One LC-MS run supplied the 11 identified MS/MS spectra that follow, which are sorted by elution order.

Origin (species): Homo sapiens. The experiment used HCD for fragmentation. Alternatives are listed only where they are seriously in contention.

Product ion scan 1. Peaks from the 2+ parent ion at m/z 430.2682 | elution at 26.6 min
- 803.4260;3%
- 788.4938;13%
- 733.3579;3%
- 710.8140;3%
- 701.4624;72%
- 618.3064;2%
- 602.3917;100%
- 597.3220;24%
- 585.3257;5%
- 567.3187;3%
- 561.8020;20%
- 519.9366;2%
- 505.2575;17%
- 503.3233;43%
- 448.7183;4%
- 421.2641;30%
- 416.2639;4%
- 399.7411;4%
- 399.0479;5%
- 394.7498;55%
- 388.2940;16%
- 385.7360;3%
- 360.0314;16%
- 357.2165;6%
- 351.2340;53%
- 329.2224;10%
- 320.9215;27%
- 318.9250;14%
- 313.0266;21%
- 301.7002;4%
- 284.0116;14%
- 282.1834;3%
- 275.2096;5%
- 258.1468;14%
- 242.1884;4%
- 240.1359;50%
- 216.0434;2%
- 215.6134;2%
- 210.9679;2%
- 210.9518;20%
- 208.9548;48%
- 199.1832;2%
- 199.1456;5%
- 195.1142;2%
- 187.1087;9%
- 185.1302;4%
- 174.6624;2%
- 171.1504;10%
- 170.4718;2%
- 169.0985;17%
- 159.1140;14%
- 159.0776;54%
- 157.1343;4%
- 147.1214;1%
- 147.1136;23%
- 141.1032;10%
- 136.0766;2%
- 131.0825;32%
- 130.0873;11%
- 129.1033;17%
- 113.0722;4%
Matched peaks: 129.1033 is y1-H2O; 130.0873 is y1-NH3; 131.0825 is a2; 147.1136 is y1; 159.0776 is b2; 159.1140 is internal SV-CO; 169.0985 is internal SV-H2O; 171.1504 is internal VV-CO; 187.1087 is internal SV; 199.1456 is internal VV; 240.1359 is b3-H2O; 242.1884 is internal LK; 258.1468 is b3; 275.2096 is y2; 301.7002 is y5++; 329.2224 is a4; 351.2340 is y6++; 357.2165 is b4; 388.2940 is y3; 394.7498 is y7++; 421.2641 is prec-H2O++; 503.3233 is y4; 567.3187 is b6-H2O; 585.3257 is b6; 602.3917 is y5; 701.4624 is y6; 788.4938 is y7
Suggested sequence: ASVVDLKK (prob. 0.99)
Intensity explained: 70%

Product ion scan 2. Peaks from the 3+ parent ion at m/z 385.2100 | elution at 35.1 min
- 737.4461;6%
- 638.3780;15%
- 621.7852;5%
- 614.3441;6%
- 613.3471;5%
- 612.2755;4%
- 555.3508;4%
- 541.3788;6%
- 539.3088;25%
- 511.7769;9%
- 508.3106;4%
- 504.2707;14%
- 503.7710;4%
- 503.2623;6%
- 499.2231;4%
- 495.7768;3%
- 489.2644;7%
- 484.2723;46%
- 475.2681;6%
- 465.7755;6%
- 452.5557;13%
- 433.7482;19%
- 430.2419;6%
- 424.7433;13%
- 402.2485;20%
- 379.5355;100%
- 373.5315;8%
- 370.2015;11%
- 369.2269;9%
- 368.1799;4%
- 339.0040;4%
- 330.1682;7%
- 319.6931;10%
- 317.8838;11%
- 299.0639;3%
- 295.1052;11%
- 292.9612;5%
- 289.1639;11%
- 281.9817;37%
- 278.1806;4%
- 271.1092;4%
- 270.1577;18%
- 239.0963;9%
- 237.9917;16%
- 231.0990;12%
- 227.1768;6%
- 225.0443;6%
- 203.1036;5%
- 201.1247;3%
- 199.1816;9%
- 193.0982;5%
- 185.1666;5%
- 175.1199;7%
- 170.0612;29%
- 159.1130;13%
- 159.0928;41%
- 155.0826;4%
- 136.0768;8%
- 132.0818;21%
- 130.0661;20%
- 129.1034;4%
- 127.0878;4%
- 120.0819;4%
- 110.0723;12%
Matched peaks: 110.0723 is immonium H; 159.0928 is immonium W; 175.1199 is y1; 203.1036 is internal TE-CO; 231.0990 is internal TE; 270.1577 is y4++; 289.1639 is y2; 319.6931 is y5++; 330.1682 is internal TEV; 369.2269 is y6++; 379.5355 is prec-NH3+++; 402.2485 is y3; 424.7433 is y7-H2O++; 433.7482 is y7++; 475.2681 is y8-H2O++; 484.2723 is y8++; 539.3088 is y4; 638.3780 is y5; 737.4461 is y6
Suggested sequence: WTEVVHINR (prob. 0.99)
Intensity explained: 51%

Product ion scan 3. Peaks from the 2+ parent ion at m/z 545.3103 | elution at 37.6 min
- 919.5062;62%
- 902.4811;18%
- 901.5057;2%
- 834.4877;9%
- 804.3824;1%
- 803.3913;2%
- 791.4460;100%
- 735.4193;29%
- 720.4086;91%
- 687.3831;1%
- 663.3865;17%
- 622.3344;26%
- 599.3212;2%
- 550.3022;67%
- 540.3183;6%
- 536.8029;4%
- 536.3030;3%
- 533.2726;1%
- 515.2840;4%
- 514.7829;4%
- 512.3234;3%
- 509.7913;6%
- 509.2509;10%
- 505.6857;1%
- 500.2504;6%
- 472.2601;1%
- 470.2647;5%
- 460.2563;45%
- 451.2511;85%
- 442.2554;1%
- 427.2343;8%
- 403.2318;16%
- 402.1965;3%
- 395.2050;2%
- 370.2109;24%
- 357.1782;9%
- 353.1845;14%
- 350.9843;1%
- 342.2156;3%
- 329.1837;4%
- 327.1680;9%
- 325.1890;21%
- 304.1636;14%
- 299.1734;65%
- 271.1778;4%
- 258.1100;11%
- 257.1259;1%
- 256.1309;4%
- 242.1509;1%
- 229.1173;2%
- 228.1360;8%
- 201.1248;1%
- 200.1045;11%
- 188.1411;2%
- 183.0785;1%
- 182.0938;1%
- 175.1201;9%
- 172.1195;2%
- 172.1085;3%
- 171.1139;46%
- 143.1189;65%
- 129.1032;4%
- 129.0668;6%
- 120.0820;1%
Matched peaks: 120.0820 is immonium F; 129.0668 is internal AG; 143.1189 is a2; 171.1139 is b2; 172.1085 is internal QA-CO; 172.1195 is b2 M+1; 175.1201 is y1; 200.1045 is internal QA; 228.1360 is internal VQ; 242.1509 is internal AGI; 257.1259 is internal QAG; 271.1778 is a3; 299.1734 is b3; 304.1636 is y2; 342.2156 is a4; 353.1845 is b4-NH3; 370.2109 is b4; 403.2318 is y3; 427.2343 is b5; 451.2511 is y8-H2O++; 460.2563 is y8++; 509.7913 is y9++; 512.3234 is a6; 533.2726 is y4-NH3; 536.3030 is prec-H2O++; 540.3183 is b6; 550.3022 is y4; 663.3865 is y5; 687.3831 is b7; 720.4086 is y6; 791.4460 is y7; 902.4811 is y8-NH3; 919.5062 is y8
Suggested sequence: AVQAGIFVER (prob. 0.99)
Intensity explained: 81%

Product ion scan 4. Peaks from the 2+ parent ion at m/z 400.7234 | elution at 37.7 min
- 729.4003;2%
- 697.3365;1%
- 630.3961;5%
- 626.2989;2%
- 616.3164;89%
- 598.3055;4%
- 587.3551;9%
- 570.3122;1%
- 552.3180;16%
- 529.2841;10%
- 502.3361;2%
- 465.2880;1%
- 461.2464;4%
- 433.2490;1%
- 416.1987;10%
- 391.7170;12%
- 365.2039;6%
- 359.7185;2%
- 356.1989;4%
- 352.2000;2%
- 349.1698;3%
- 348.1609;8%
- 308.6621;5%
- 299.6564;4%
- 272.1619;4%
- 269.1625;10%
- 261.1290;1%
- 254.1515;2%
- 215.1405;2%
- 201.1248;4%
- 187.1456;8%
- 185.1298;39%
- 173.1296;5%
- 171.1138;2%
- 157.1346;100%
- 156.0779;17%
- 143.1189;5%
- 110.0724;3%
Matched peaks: 110.0724 is immonium H; 156.0779 is y1; 157.1346 is a2; 173.1296 is internal LS-CO; 185.1298 is b2; 201.1248 is internal LS; 254.1515 is b3-H2O; 261.1290 is internal LM[Oxidation]; 269.1625 is y2; 272.1619 is b3; 299.6564 is y5-H2O++; 308.6621 is y5++; 348.1609 is internal SLM[Oxidation]; 352.2000 is y3-CH4SO; 356.1989 is y6-H2O++; 365.2039 is y6++; 391.7170 is prec-H2O++; 416.1987 is y3; 461.2464 is internal LSLM[Oxidation]; 465.2880 is y4-CH4SO; 529.2841 is y4; 552.3180 is y5-CH4SO; 598.3055 is y5-H2O; 616.3164 is y5; 729.4003 is y6
Suggested sequence: ALSLM[Oxidation]LH (prob. 0.99)
Intensity explained: 90%

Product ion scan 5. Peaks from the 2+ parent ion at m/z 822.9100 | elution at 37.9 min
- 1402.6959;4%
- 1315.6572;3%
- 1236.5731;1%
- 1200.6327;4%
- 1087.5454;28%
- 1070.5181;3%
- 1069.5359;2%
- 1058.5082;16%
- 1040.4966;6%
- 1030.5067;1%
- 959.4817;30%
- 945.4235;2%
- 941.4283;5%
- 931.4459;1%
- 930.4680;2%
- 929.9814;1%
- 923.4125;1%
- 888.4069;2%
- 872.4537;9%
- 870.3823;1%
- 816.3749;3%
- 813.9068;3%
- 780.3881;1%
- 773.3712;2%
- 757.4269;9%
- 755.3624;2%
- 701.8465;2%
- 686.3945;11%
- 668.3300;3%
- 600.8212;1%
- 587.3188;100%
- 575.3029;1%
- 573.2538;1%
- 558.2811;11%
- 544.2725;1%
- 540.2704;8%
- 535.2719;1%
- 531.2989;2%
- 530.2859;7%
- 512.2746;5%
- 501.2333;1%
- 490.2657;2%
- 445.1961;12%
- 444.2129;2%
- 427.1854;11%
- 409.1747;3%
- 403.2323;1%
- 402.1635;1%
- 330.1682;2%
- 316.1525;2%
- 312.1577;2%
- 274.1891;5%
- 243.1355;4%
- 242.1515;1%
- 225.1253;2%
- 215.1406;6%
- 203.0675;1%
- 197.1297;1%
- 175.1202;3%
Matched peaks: 175.1202 is y1; 197.1297 is internal VP; 203.0675 is internal SD; 215.1406 is a2; 225.1253 is b2-H2O; 242.1515 is internal IQ; 243.1355 is b2; 274.1891 is y2; 312.1577 is b3-H2O; 316.1525 is internal LSD; 330.1682 is b3; 402.1635 is internal QSDA; 403.2323 is y3; 427.1854 is b4-H2O; 444.2129 is internal SDIQ; 445.1961 is b4; 490.2657 is y4; 530.2859 is a5; 535.2719 is y10-H2O++; 540.2704 is b5-H2O; 544.2725 is y10++; 558.2811 is b5; 587.3188 is y5; 600.8212 is y11++; 668.3300 is b6-H2O; 686.3945 is y6; 701.8465 is y13++; 755.3624 is b7-H2O; 757.4269 is y7; 773.3712 is b7; 813.9068 is prec-H2O++; 870.3823 is b8-H2O; 872.4537 is y8; 888.4069 is b8; 941.4283 is b9-H2O; 959.4817 is y9; 1030.5067 is a10; 1040.4966 is b10-H2O; 1058.5082 is b10; 1069.5359 is y10-H2O; 1070.5181 is y10-NH3; 1087.5454 is y10; 1200.6327 is y11; 1315.6572 is y12; 1402.6959 is y13
Suggested sequence: ELSDIQSDAVPSEVR (prob. 0.99)
Intensity explained: 93%

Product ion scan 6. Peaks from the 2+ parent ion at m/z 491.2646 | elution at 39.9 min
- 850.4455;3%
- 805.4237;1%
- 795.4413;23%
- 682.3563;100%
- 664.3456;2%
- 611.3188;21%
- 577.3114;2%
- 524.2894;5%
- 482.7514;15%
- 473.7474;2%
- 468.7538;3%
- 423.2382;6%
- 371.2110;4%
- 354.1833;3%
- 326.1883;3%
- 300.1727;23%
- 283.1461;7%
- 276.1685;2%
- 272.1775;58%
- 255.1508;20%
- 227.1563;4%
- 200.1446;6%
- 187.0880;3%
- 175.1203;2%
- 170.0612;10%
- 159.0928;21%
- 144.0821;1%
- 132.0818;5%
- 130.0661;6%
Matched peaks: 159.0928 is immonium W; 175.1203 is y1; 272.1775 is a2; 276.1685 is y2; 300.1727 is b2; 371.2110 is b3; 423.2382 is y3; 482.7514 is prec-NH3++; 524.2894 is y4; 611.3188 is y5; 664.3456 is y6-H2O; 682.3563 is y6; 795.4413 is y7
Suggested sequence: WLASTFTR (prob. 0.99)
Intensity explained: 78%

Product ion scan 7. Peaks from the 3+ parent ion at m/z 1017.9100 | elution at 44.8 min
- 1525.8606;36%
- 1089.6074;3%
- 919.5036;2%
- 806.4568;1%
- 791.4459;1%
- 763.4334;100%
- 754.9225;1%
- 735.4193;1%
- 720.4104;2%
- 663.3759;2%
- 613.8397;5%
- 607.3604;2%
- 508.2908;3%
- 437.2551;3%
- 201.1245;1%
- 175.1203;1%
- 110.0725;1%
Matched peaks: 110.0725 is immonium H; 175.1203 is y1; 201.1245 is internal SI; 437.2551 is internal SIVH; 613.8397 is y11++; 720.4104 is y6; 763.4334 is y14++; 791.4459 is y7; 919.5036 is y8; 1089.6074 is y10; 1525.8606 is y14
Suggested sequence: [Carbamyl]-KGRRAEEKPKFRSIVHAVQAGIFVER (prob. 0.90)
Intensity explained: 93%

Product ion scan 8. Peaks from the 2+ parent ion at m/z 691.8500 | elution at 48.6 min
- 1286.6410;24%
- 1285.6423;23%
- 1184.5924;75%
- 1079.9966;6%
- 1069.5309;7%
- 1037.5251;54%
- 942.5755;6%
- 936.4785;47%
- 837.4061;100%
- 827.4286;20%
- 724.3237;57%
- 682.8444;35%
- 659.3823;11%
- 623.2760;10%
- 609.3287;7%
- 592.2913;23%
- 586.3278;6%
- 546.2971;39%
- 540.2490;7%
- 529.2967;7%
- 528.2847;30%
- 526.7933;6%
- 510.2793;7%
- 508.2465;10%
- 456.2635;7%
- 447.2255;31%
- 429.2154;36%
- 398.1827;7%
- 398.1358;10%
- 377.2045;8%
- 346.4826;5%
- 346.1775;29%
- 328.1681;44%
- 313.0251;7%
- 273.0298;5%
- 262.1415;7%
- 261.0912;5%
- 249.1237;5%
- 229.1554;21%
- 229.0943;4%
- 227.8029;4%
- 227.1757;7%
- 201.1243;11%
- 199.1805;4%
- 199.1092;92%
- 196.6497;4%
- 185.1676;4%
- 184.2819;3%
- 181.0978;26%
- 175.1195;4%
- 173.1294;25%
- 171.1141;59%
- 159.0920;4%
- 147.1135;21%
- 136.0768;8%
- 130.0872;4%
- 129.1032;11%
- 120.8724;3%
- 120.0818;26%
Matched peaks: 120.0818 is immonium F; 129.1032 is y1-H2O; 130.0872 is y1-NH3; 147.1135 is y1; 171.1141 is a2; 173.1294 is internal TV-CO; 181.0978 is b2-H2O; 199.1092 is b2; 201.1243 is internal TV; 249.1237 is internal TF; 328.1681 is b3-H2O; 346.1775 is b3; 377.2045 is y3; 429.2154 is b4-H2O; 447.2255 is b4; 508.2465 is y4; 528.2847 is b5-H2O; 546.2971 is b5; 623.2760 is y5; 659.3823 is b6; 682.8444 is prec-H2O++; 724.3237 is y6; 837.4061 is y7; 936.4785 is y8; 1037.5251 is y9; 1184.5924 is y10; 1285.6423 is y11; 1286.6410 is y11 M+1
Suggested sequence: PTFTVLTDMTEK (prob. 0.99)
Intensity explained: 81%

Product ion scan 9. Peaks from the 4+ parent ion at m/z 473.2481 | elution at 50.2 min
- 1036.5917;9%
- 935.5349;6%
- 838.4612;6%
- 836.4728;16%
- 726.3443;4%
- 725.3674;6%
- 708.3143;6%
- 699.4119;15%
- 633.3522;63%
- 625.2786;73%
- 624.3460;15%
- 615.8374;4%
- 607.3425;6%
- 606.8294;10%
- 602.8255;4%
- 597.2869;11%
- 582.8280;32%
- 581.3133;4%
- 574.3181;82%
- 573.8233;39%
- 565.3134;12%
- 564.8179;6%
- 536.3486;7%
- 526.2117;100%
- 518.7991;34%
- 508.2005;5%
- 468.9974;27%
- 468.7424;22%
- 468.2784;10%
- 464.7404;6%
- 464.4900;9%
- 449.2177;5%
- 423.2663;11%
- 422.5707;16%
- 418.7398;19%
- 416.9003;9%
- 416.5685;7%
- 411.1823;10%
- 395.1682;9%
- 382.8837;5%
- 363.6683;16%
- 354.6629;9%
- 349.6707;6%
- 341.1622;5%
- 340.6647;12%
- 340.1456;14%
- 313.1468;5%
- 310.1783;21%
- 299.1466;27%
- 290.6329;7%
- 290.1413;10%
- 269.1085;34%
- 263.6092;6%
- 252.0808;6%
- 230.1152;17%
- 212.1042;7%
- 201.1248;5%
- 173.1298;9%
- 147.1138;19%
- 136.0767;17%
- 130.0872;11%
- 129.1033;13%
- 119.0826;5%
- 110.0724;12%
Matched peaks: 110.0724 is immonium H; 129.1033 is y1-H2O; 130.0872 is y1-NH3; 136.0767 is immonium Y; 147.1138 is y1; 173.1298 is internal VT-CO; 201.1248 is internal VT; 212.1042 is internal TQ-H2O; 230.1152 is internal TQ; 263.6092 is b5++; 269.1085 is b2; 310.1783 is y2; 313.1468 is b6++; 340.1456 is b3; 354.6629 is b7-H2O++; 363.6683 is b7++; 395.1682 is internal HAAD; 411.1823 is b4; 418.7398 is y6++; 422.5707 is y10+++; 423.2663 is y3; 468.2784 is y7++; 468.7424 is prec-H2O++++; 468.9974 is prec-H2O++++ M+1; 508.2005 is b5-H2O; 518.7991 is y8++; 526.2117 is b5; 536.3486 is y4; 573.8233 is y9-H2O++; 574.3181 is y9-NH3++; 582.8280 is y9++; 597.2869 is a6; 624.3460 is y10-H2O++; 625.2786 is b6; 633.3522 is y10++; 699.4119 is y5; 708.3143 is b7-H2O; 836.4728 is y6; 935.5349 is y7; 1036.5917 is y8
Suggested sequence: MHAADVTQTVHYLLYK (prob. 0.99)
Intensity explained: 83%

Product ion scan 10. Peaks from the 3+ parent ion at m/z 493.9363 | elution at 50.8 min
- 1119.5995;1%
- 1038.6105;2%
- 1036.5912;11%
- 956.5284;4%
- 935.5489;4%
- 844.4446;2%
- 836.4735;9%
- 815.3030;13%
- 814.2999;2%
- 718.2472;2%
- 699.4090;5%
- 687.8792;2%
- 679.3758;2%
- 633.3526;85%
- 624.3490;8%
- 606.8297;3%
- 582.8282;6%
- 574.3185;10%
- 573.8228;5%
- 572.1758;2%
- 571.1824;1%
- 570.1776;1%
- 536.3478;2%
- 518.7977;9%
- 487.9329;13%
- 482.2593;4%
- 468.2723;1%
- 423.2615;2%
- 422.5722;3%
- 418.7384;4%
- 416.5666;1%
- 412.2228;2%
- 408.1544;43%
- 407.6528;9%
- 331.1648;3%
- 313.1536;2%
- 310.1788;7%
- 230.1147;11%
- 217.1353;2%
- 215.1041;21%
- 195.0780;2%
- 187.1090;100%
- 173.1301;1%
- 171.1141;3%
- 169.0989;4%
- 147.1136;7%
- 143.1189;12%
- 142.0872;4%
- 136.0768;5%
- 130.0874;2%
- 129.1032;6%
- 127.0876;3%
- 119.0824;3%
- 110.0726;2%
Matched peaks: 110.0726 is immonium H; 129.1032 is y1-H2O; 130.0874 is y1-NH3; 136.0768 is immonium Y; 147.1136 is y1; 187.1090 is a2; 215.1041 is b2; 230.1147 is internal TQ; 310.1788 is y2; 313.1536 is internal TQT-H2O; 331.1648 is internal TQT; 418.7384 is y6++; 422.5722 is y10+++; 423.2615 is y3; 468.2723 is y7++; 487.9329 is prec-H2O+++; 518.7977 is y8++; 536.3478 is y4; 573.8228 is y9-H2O++; 574.3185 is y9-NH3++; 582.8282 is y9++; 624.3490 is y10-H2O++; 633.3526 is y10++; 699.4090 is y5; 836.4735 is y6; 935.5489 is y7; 1036.5912 is y8
Suggested sequence: DVTQTVHYLLYK (prob. 0.99)
Intensity explained: 72%

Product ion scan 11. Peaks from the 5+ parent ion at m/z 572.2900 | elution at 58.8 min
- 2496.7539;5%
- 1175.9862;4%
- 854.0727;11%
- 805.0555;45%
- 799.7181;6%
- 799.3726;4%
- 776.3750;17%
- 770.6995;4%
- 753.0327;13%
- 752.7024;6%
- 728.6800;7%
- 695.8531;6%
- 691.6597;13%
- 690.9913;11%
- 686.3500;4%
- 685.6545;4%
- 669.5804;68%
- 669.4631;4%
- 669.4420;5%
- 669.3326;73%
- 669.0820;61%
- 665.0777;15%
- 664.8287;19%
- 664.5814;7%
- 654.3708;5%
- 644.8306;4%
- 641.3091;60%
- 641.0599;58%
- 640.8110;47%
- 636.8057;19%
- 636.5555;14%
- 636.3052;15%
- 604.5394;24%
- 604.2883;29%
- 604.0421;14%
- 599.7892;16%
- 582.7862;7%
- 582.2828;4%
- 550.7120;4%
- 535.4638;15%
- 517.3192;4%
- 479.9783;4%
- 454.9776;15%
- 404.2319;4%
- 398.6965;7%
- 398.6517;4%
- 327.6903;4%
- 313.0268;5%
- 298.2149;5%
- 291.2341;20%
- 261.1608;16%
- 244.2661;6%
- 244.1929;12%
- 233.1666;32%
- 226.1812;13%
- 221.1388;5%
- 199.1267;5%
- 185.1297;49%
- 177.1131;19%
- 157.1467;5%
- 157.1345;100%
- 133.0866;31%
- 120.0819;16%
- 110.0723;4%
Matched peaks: 110.0723 is immonium H; 120.0819 is immonium F; 157.1345 is a2; 185.1297 is b2; 298.2149 is b3; 327.6903 is y5++; 404.2319 is y3; 517.3192 is y4; 535.4638 is y23^5; 636.3052 is y11-NH3++; 636.8057 is y11-NH3++ M+1; 644.8306 is y11++; 654.3708 is y5; 686.3500 is y12-H2O++; 690.9913 is y17+++; 728.6800 is y18+++; 776.3750 is b14-H2O++; 805.0555 is y21+++; 854.0727 is y22+++
Suggested sequence: AIIFSAAIHDYEHTGTTNNFHIQTR (prob. 0.90)
Intensity explained: 30%